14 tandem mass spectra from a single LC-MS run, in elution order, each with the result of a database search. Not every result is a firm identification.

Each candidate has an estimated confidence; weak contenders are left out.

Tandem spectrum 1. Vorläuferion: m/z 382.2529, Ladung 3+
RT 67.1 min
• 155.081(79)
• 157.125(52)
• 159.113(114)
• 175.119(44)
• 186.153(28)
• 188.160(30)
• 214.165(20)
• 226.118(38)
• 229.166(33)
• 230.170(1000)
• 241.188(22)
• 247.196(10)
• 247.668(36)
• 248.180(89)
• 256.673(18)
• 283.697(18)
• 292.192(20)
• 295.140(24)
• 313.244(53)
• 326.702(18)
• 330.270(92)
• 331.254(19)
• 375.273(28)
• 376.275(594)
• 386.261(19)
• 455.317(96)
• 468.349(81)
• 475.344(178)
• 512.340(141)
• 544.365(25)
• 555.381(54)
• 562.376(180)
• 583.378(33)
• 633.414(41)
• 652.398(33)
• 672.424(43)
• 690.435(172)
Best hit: K(tmt)PGASVK(tmt) (strong)
Mass error: -1.1 ppm
Ion assignments: internal PG (155.081), internal PGA (226.118), tag ion (230.170), b_3-H2O^2+ (247.668), b_3^2+ (256.673), b_4^2+ (292.192), b_5-H2O^2+ (326.702), a_1 (330.270), y_1 (376.275), b_2 (455.317), y_2 (475.344), b_3 (512.340), y_3-H2O (544.365), a_4 (555.381), y_3 (562.376), b_4 (583.378), y_4 (633.414), b_5-H2O (652.398), y_5-H2O (672.424), y_5 (690.435)

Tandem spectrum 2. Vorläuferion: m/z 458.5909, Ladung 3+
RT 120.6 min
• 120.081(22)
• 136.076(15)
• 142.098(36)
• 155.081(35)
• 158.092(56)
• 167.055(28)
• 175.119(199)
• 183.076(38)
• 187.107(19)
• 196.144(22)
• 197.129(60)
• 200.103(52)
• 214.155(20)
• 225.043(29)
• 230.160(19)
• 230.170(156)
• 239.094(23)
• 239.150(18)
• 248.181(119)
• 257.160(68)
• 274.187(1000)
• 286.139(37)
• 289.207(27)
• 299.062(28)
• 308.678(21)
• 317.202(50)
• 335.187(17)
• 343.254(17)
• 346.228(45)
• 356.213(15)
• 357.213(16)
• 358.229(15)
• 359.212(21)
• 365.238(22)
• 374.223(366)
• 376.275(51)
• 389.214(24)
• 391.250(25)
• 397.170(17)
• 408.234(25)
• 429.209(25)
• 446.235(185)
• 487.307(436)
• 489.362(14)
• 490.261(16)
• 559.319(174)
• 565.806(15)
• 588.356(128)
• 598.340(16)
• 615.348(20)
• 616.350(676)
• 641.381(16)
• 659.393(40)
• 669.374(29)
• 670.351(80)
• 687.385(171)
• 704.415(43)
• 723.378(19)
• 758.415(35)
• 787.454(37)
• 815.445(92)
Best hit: (tmt)-SGIEAQLGDVR (very strong)
Mass error: -0.3 ppm
Ion assignments: y_1-NH3 (158.092), y_1 (175.119), internal AQ (200.103), tag ion (230.170), y_2-NH3 (257.160), y_2 (274.187), internal LGD (286.139), a_1 (289.207), b_1 (317.202), y_6-H2O^2+ (335.187), a_2 (346.228), b_2-H2O (356.213), b_2 (374.223), y_3 (389.214), y_4-NH3 (429.209), y_4 (446.235), b_3 (487.307), y_5 (559.319), a_4 (588.356), b_4-H2O (598.340), b_4 (616.350), a_5 (659.393), b_5-H2O (669.374), y_6-NH3 (670.351), b_5 (687.385), y_7 (758.415), a_6 (787.454), b_6 (815.445)

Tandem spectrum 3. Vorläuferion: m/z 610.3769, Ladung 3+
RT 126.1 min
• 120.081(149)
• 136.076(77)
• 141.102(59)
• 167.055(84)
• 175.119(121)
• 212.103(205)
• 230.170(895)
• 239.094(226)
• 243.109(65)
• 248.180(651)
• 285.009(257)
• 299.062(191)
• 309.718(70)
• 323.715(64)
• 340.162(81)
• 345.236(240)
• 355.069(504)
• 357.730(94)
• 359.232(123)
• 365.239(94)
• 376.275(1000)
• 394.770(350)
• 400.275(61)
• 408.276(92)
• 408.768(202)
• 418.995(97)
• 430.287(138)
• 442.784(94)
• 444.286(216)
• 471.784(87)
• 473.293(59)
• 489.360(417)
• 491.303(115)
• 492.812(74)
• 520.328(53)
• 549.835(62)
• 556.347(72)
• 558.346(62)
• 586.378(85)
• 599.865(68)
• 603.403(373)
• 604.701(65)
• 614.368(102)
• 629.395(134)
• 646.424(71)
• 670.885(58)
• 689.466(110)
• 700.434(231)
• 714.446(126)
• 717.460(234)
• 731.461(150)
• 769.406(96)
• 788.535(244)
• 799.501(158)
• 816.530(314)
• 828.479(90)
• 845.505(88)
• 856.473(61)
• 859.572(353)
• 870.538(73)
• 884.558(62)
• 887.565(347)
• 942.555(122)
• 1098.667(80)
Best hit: (tmt)-RLFAVAPNQNLK(tmt) (very strong)
Mass error: -0.0 ppm
Ion assignments: immonium F (120.081), internal PN (212.103), tag ion (230.170), internal NQ (243.109), b_3^2+ (323.715), internal PNQ (340.162), b_4^2+ (359.232), y_1 (376.275), b_5^2+ (408.768), b_6^2+ (444.286), y_6^2+ (471.784), y_2 (489.360), b_7^2+ (492.812), b_8^2+ (549.835), y_3-NH3 (586.378), y_3 (603.403), p-NH3^3+ (604.701), b_3-NH3 (629.395), b_3 (646.424), b_10^2+ (670.885), a_4 (689.466), b_4-NH3 (700.434), b_4 (717.460), y_4 (731.461), a_5 (788.535), b_5-NH3 (799.501), b_5 (816.530), y_5-NH3 (828.479), y_5 (845.505), a_6 (859.572), b_6-NH3 (870.538), b_6 (887.565), y_6 (942.555), b_8 (1098.667)

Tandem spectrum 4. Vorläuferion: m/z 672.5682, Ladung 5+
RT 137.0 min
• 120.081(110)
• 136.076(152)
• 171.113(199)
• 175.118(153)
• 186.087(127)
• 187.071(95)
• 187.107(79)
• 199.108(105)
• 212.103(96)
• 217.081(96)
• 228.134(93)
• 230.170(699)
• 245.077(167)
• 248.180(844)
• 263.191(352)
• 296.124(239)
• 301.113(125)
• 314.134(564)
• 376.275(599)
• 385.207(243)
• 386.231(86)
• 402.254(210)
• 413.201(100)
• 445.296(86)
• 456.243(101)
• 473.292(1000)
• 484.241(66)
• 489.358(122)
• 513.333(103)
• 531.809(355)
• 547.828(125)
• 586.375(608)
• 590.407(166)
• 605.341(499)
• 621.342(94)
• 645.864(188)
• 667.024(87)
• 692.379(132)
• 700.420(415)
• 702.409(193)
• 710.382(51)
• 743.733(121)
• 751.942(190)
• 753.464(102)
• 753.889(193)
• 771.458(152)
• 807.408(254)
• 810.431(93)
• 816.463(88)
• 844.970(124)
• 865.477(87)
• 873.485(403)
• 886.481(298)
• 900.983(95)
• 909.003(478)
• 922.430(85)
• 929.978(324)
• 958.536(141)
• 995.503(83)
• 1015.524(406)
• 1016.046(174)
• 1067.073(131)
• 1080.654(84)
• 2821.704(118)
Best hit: (tmt)-TAAINADELPTDVAGGEVLLDRHQQHK(tmt) with an M+2 precursor (very strong)
Ion assignments: internal VA (171.113), internal NA (186.087), internal AD (187.071), internal PT (199.108), internal TD (217.081), internal IN (228.134), tag ion (230.170), internal DE (245.077), internal PTD-H2O (296.124), internal NAD (301.113), internal PTD (314.134), y_1 (376.275), b_2 (402.254), internal PTDV (413.201), a_3 (445.296), b_3 (473.292), internal PTDVA (484.241), y_2 (513.333), y_6^2+ (531.809), b_4 (586.375), y_8^2+ (645.864), b_5 (700.420), y_9^2+ (702.409), y_18^3+ (743.733), y_10^2+ (751.942), b_6 (771.458), y_11^2+ (816.463), y_12^2+ (844.970), y_13^2+ (873.485), b_7 (886.481), y_14^2+ (909.003), y_15^2+ (958.536), b_8 (1015.524), y_16^2+ (1016.046)

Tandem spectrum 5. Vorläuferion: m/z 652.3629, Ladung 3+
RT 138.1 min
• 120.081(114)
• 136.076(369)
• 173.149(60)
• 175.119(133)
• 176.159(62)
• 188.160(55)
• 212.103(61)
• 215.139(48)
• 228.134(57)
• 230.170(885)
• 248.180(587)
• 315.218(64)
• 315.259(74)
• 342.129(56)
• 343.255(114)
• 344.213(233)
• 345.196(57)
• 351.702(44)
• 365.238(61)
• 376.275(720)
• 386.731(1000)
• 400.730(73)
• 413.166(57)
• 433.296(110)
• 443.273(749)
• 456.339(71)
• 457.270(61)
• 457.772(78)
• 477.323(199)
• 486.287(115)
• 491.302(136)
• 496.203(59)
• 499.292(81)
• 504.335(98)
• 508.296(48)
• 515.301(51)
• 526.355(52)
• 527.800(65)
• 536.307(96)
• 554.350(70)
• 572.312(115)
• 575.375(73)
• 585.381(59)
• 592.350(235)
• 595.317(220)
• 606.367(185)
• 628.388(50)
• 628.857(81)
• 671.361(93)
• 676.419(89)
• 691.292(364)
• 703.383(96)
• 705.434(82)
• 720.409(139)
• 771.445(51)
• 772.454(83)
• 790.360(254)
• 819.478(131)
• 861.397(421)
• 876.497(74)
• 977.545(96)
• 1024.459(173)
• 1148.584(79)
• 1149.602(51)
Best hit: (tmt)-NPLM(ox)YLTGVQTDK(tmt) with an M+1 precursor (very strong)
Ion assignments: immonium Y (136.076), tag ion (230.170), b_1 (344.213), y_4-H2O^2+ (351.702), y_1 (376.275), y_2 (491.302), a_3 (526.355), b_3 (554.350), y_3 (592.350), y_4-NH3 (703.383), y_4 (720.409), y_5 (819.478), y_6 (876.497), p^2+ (977.545)

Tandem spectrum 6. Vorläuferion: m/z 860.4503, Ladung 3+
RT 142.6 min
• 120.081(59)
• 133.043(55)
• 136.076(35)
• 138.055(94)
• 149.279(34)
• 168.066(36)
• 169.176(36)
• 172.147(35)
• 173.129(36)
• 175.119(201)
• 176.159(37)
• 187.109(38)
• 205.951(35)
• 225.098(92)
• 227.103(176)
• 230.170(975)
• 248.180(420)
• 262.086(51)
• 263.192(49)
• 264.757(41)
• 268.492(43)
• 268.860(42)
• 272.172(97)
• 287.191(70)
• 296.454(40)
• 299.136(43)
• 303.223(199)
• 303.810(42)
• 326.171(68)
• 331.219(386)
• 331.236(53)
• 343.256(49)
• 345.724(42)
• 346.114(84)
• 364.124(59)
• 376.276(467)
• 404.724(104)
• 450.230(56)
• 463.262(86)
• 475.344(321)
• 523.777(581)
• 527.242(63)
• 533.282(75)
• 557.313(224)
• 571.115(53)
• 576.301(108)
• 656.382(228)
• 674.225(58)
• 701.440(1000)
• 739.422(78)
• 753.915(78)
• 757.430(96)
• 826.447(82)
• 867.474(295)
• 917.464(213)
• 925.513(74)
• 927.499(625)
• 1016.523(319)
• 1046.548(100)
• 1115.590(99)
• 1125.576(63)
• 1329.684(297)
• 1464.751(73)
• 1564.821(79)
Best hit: (tmt)-TPEVTC(cam)VVVDVSHED(-h2o)PEVK(tmt) (weak) or (tmt)-TPEVTC(cam)VVVDVSHE(-h2o)DPEVK(tmt) (weak)
Ion assignments for the first candidate: immonium C(cam) (133.043), internal VS (187.109), internal SH (225.098), internal PE (227.103), tag ion (230.170), internal TC(cam) (262.086), a_1 (303.223), internal PEV (326.171), b_1 (331.219), internal HED(-h2o)-H2O (346.114), internal HED(-h2o) (364.124), y_1 (376.276), y_2 (475.344), y_7-H2O^2+ (523.777), b_3 (557.313), y_8^2+ (576.301), b_4 (656.382), y_4 (701.440), b_5-H2O (739.422), b_5 (757.430), b_6 (917.464), y_6 (927.499), b_7 (1016.523), y_7-H2O (1046.548), b_8 (1115.590), b_10 (1329.684), y_11 (1464.751)

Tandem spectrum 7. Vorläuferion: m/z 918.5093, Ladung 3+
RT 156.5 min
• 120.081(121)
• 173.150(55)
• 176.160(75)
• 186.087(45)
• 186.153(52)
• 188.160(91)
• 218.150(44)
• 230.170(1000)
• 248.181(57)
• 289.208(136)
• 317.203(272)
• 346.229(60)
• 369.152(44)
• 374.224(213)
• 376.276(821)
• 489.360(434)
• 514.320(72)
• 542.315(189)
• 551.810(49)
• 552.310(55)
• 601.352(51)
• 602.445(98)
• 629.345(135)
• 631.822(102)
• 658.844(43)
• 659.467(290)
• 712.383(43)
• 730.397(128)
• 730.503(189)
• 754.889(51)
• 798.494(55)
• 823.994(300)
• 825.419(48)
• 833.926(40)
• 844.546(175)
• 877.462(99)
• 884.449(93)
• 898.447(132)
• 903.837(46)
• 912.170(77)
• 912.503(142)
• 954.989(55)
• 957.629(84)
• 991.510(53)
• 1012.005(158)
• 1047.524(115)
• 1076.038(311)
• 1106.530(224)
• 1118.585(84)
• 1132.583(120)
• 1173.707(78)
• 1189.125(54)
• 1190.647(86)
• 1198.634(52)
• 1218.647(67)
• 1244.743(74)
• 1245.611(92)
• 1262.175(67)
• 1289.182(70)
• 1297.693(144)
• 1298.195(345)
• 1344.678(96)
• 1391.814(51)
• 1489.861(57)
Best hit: (tmt)-SGPASTFNDRVFASELNAGIIK(tmt) with an M+1 precursor (very strong)
Ion assignments: immonium F (120.081), internal NA (186.087), tag ion (230.170), a_1 (289.208), b_1 (317.203), a_2 (346.229), b_2 (374.224), y_1 (376.276), y_2 (489.360), a_4 (514.320), b_4 (542.315), a_5 (601.352), y_3 (602.445), b_5 (629.345), b_10^2+ (631.822), y_4 (659.467), b_6-H2O (712.383), b_6 (730.397), y_5 (730.503), b_12^2+ (754.889), y_13^2+ (823.994), b_14^2+ (833.926), y_6 (844.546), b_7 (877.462), b_15^2+ (898.447), p-H2O^3+ (912.170), p-NH3^3+ (912.503), b_16^2+ (954.989), y_7 (957.629), b_8 (991.510), b_17^2+ (1012.005), b_18^2+ (1047.524), b_19^2+ (1076.038), b_9 (1106.530), b_20^2+ (1132.583), y_9 (1173.707), b_21^2+ (1189.125), y_10 (1244.743), b_10-NH3 (1245.611), b_11-NH3 (1344.678), y_11 (1391.814)

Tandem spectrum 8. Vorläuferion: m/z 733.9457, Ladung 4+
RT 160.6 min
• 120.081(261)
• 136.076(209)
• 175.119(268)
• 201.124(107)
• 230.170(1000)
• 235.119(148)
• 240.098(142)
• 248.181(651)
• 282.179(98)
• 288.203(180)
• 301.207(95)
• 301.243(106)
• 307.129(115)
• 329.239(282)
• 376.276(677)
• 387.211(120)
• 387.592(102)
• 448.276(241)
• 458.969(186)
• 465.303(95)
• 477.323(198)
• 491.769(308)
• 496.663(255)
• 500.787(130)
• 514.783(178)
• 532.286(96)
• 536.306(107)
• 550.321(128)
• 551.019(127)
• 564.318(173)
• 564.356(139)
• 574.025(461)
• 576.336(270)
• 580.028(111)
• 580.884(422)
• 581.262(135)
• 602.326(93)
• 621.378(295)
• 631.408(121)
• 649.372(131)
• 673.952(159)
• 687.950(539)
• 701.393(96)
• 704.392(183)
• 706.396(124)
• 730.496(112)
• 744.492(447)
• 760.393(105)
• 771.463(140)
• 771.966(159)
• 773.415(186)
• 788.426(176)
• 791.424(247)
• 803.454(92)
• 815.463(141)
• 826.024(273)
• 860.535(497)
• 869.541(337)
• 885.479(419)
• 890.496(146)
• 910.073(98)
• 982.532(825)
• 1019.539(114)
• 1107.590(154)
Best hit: (tmt)-K(tmt)K(tmt)TDTLLYSVLPPSVANELR with an M+1 precursor (very strong)
Ion assignments: immonium Y (136.076), y_1 (175.119), tag ion (230.170), y_2 (288.203), b_4^3+ (387.592), b_6^3+ (458.969), y_9^2+ (491.769), b_7^3+ (496.663), b_8^3+ (551.019), b_9^3+ (580.028), b_4^2+ (580.884), y_5 (602.326), b_5^2+ (631.408), b_6^2+ (687.950), y_6 (701.393), b_7^2+ (744.492), y_7 (788.426), b_8^2+ (826.024), b_9-H2O^2+ (860.535), b_9^2+ (869.541), y_8 (885.479), b_10-H2O^2+ (910.073), y_9 (982.532)

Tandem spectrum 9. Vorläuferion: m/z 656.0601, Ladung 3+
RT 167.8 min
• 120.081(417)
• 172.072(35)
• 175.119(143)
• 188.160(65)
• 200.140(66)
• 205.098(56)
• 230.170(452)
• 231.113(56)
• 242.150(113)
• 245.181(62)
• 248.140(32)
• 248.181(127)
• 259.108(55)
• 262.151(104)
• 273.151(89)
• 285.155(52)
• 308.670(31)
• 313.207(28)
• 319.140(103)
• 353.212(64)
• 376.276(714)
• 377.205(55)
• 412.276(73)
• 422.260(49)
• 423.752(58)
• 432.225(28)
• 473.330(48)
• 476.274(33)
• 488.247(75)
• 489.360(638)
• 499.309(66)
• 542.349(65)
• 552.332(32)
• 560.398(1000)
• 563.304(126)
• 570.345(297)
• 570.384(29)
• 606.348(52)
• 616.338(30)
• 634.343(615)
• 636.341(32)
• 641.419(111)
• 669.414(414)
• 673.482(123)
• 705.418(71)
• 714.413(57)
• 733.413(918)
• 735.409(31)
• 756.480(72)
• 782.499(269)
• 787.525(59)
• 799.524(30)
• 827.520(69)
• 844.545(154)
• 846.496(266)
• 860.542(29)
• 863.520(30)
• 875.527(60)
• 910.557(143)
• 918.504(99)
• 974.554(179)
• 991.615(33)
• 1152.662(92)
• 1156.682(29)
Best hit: (tmt)-M(ox)VSAVLQFGNIALK(tmt) with an M+1 precursor (very strong)
Ion assignments: immonium F (120.081), internal GN (172.072), internal FG (205.098), tag ion (230.170), internal LQ (242.150), y_2^2+ (245.181), internal GNI (285.155), internal FGN (319.140), y_1 (376.276), b_1 (377.205), b_2-CH4SO (412.276), internal FGNI (432.225), b_2 (476.274), y_2 (489.360), b_3-CH4SO (499.309), y_3 (560.398), b_3 (563.304), b_4-CH4SO (570.345), a_4 (606.348), b_4-H2O (616.338), b_4 (634.343), b_5-CH4SO (669.414), y_4 (673.482), a_5 (705.418), b_5 (733.413), b_6-CH4SO (782.499), y_5 (787.525), y_6-NH3 (827.520), y_6 (844.545), b_6 (846.496), b_7-CH4SO (910.557), b_7 (974.554), y_7 (991.615)

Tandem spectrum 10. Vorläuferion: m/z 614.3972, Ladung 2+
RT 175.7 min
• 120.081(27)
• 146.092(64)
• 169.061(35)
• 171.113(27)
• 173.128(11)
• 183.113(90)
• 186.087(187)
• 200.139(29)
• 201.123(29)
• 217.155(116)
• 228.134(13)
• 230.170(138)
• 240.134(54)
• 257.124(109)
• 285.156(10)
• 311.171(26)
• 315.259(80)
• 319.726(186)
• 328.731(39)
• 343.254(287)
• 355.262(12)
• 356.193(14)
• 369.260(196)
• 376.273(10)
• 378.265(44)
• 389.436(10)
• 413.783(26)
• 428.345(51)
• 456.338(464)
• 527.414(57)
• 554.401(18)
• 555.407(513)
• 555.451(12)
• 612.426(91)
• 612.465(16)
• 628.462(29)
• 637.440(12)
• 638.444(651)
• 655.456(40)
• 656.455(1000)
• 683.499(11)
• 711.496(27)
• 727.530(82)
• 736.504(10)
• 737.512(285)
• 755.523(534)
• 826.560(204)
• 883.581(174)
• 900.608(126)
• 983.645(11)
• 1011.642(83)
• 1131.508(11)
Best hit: (tmt)-LLVTVAGQVV (very strong)
Mass error: -0.2 ppm
Ion assignments: internal VA (171.113), internal VT-CO (173.128), internal VT-H2O (183.113), internal GQ (186.087), internal QV-CO (200.139), internal VT (201.123), y_2 (217.155), internal QV (228.134), tag ion (230.170), internal AGQ (257.124), internal GQV (285.156), a_1 (315.259), b_1 (343.254), internal VAGQ (356.193), a_2 (428.345), b_2 (456.338), a_3 (527.414), b_3 (555.407), a_4 (628.462), b_4-H2O (638.444), b_4 (656.455), a_5 (727.530), b_5-H2O (737.512), b_5 (755.523), b_6 (826.560), b_7 (883.581), a_8 (983.645), b_8 (1011.642)

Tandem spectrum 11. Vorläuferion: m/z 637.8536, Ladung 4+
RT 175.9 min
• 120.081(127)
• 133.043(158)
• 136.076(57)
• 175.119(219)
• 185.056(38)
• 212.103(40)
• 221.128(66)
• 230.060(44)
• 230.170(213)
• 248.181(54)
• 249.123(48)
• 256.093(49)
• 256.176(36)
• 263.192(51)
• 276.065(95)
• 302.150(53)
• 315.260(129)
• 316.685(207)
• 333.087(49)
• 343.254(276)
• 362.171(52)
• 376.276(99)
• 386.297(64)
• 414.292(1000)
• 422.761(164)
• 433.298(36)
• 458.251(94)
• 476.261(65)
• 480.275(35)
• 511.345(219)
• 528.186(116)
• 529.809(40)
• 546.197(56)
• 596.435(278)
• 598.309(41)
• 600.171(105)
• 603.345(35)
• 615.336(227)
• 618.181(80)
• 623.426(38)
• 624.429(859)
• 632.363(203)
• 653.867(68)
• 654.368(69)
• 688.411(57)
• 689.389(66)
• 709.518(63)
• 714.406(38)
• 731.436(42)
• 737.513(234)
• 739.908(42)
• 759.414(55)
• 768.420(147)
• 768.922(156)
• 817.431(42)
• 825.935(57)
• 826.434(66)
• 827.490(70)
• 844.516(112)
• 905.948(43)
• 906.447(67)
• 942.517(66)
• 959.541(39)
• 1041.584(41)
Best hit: (tmt)-LAPILC(cam)DGTATFVDLVPGFRR with an M+1 precursor (very strong)
Ion assignments: immonium F (120.081), immonium C(cam) (133.043), y_1 (175.119), internal TF-CO (221.128), tag ion (230.170), internal TF (249.123), internal C(cam)D (276.065), internal PGF (302.150), a_1 (315.260), y_5^2+ (316.685), internal C(cam)DG (333.087), b_1 (343.254), internal FVD (362.171), a_2 (386.297), b_2 (414.292), y_7^2+ (422.761), internal PGFR (458.251), y_8^2+ (480.275), b_3 (511.345), y_9^2+ (529.809), a_4 (596.435), y_10^2+ (603.345), y_5-NH3 (615.336), b_4 (624.429), y_5 (632.363), y_11^2+ (653.867), y_11^2+ iso1 (654.368), y_12^2+ (689.389), a_5 (709.518), y_6-NH3 (714.406), y_6 (731.436), b_5 (737.513), y_13^2+ (739.908), y_14-H2O^2+ (759.414), y_14^2+ (768.420), y_14^2+ iso1 (768.922), y_15^2+ (825.935), y_15^2+ iso1 (826.434), y_7-NH3 (827.490), y_7 (844.516), y_16^2+ (905.948), y_16^2+ iso1 (906.447), y_8-NH3 (942.517), y_8 (959.541), y_9-NH3 (1041.584)

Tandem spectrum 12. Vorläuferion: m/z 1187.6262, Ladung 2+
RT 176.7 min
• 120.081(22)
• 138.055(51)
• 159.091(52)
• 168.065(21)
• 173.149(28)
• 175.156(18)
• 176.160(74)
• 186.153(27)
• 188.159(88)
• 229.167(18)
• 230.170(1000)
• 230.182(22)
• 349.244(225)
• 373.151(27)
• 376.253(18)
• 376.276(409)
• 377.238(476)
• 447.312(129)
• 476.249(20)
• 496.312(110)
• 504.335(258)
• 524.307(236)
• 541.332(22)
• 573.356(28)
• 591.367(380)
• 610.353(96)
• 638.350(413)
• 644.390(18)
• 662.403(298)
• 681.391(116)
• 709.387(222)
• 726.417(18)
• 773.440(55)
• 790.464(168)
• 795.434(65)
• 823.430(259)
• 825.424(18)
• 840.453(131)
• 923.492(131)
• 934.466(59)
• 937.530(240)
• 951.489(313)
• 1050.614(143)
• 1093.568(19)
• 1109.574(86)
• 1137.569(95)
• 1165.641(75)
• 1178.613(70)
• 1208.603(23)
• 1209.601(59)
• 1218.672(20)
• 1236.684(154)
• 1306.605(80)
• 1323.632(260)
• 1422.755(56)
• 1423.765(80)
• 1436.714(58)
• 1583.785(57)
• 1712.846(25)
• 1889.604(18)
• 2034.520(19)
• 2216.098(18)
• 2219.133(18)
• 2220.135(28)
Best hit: (tmt)-FFNANQWADIFQASGAK(tmt) with an M+1 precursor (very strong)
Ion assignments: immonium F (120.081), immonium W (159.091), tag ion (230.170), a_1 (349.244), internal WAD (373.151), y_1 (376.276), b_1 (377.238), y_2 (447.312), a_2 (496.312), y_3 (504.335), b_2 (524.307), y_4-H2O (573.356), y_4 (591.367), a_3 (610.353), b_3 (638.350), y_5-H2O (644.390), y_5 (662.403), a_4 (681.391), b_4 (709.387), y_6-NH3 (773.440), y_6 (790.464), a_5 (795.434), b_5 (823.430), a_6 (923.492), b_6-NH3 (934.466), y_7 (937.530), b_6 (951.489), y_8 (1050.614), a_7 (1109.574), b_7 (1137.569), y_9 (1165.641), p-NH3^2+ (1178.613), b_8 (1208.603), b_8 iso1 (1209.601), y_10-H2O (1218.672), y_10 (1236.684), b_9-NH3 (1306.605), b_9 (1323.632), y_11 (1422.755), y_11 iso1 (1423.765), b_10 (1436.714), b_11 (1583.785)

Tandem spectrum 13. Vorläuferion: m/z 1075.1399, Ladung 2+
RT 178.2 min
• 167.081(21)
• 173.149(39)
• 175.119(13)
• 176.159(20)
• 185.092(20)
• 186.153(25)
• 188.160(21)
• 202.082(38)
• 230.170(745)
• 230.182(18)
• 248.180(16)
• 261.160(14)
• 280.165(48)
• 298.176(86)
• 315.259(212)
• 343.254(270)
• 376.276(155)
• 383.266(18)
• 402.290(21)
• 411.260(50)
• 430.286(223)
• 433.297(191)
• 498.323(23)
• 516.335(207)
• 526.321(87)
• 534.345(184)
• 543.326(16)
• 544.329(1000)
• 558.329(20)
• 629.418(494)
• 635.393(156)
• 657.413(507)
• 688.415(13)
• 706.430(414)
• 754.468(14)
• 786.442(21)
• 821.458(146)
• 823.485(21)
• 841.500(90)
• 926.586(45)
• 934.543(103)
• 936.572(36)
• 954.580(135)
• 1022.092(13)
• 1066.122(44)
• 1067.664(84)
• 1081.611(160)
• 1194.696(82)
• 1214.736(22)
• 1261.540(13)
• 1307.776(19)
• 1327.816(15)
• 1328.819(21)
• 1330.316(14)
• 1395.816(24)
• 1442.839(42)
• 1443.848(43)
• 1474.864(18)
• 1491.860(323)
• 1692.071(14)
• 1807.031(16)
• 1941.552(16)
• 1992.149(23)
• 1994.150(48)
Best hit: (tmt)-ISNIPSLIFLDATTGK(tmt) with an M+1 precursor (very strong)
Ion assignments: internal PS-H2O (167.081), internal PS (185.092), internal SN (202.082), tag ion (230.170), internal IF (261.160), internal IPS-H2O (280.165), internal IPS (298.176), a_1 (315.259), b_1 (343.254), y_1 (376.276), a_2 (402.290), internal IPSL (411.260), b_2 (430.286), y_2 (433.297), a_3 (516.335), b_3-H2O (526.321), y_3 (534.345), b_3 (544.329), internal PSLIF (558.329), a_4 (629.418), y_4 (635.393), b_4 (657.413), y_5-H2O (688.415), y_5 (706.430), b_5 (754.468), y_6 (821.458), b_6-H2O (823.485), b_6 (841.500), a_7 (926.586), y_7 (934.543), b_7-H2O (936.572), b_7 (954.580), p-NH3^2+ (1066.122), b_8 (1067.664), y_8 (1081.611), y_9 (1194.696), b_9 (1214.736), y_10 (1307.776), b_10 (1327.816), b_10 iso1 (1328.819), b_11 (1442.839), b_11 iso1 (1443.848), y_12 (1491.860)

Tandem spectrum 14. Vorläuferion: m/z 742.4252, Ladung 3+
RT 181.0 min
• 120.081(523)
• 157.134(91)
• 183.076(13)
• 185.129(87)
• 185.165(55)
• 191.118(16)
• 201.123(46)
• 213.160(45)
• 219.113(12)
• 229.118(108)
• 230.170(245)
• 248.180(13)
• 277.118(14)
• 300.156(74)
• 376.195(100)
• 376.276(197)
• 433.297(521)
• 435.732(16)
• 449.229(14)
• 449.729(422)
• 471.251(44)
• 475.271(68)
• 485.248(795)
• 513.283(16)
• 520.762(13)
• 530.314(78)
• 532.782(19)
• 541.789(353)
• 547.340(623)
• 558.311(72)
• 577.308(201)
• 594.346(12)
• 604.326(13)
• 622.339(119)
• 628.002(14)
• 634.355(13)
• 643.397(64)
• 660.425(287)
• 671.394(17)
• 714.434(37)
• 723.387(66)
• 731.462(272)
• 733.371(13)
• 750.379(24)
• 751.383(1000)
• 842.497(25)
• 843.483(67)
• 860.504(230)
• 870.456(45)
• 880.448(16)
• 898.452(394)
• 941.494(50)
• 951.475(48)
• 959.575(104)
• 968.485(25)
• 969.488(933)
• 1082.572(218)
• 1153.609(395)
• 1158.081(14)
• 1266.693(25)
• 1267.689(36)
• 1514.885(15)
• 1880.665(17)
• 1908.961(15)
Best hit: (tmt)-GTSFEFALAIVEALNGK(tmt) (very strong)
Mass error: +1.3 ppm
Ion assignments: immonium F (120.081), internal AL-CO (157.134), internal AL (185.129), internal IV-CO (185.165), internal FA-CO (191.118), internal VE-CO (201.123), internal IV (213.160), internal FA (219.113), internal VE (229.118), tag ion (230.170), internal FE (277.118), internal VEA (300.156), y_1 (376.276), y_2 (433.297), b_3 (475.271), y_3-NH3 (530.314), y_3 (547.340), a_4 (594.346), b_4-H2O (604.326), b_4 (622.339), y_4-NH3 (643.397), y_4 (660.425), y_5-NH3 (714.434), a_5 (723.387), y_5 (731.462), b_5-H2O (733.371), b_5 (751.383), y_6-H2O (842.497), y_6-NH3 (843.483), y_6 (860.504), a_6 (870.456), b_6-H2O (880.448), b_6 (898.452), a_7 (941.494), b_7-H2O (951.475), y_7 (959.575), b_7 (969.488), b_8 (1082.572), b_9 (1153.609), b_10 (1266.693), b_10 iso1 (1267.689)

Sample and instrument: The sample was obtained from Homo sapiens. Recorded for this sample: material: lung tissue; clinical group: never-smoker lung adenocarcinoma without EGFR or ALK alteration; extract: tryptic peptides, high-pH reversed-phase fraction, global proteome; fraction: 2. Digest: trypsin. MS2 spectra: HCD, acquired on Q Exactive.